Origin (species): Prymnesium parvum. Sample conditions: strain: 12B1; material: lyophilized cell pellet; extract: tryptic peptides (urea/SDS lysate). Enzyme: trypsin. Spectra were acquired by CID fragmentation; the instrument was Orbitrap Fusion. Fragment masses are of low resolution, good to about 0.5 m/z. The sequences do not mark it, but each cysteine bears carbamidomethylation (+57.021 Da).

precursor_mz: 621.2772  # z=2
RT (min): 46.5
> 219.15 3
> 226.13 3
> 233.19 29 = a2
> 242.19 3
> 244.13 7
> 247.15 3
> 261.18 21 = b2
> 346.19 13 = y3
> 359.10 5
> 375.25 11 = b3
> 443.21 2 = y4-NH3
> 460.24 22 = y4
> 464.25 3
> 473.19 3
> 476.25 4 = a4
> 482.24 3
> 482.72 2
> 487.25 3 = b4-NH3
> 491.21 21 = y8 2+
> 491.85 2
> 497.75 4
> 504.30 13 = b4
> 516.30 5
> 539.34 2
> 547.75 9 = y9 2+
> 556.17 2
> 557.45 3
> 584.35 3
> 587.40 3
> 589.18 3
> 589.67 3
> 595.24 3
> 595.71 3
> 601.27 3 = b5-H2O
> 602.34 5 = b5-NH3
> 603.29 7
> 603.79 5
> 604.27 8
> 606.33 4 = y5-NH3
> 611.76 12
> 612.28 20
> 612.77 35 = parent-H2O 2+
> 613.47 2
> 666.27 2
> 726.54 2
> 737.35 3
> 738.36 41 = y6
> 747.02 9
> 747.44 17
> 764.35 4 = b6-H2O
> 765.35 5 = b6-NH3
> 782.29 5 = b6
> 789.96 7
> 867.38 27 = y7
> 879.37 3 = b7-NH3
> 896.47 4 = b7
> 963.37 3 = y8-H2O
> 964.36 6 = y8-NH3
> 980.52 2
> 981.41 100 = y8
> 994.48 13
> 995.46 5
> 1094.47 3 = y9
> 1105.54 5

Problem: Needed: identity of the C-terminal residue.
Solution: Arginine, written R.

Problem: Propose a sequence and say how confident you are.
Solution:
1. FLNEDYNGNR (confidence 99%)

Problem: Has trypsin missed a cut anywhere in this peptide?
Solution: Zero.

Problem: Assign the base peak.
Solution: Ion: y8. m/z: 981.41. Corresponds to the last 8 residues (NEDYNGNR), charge 1+.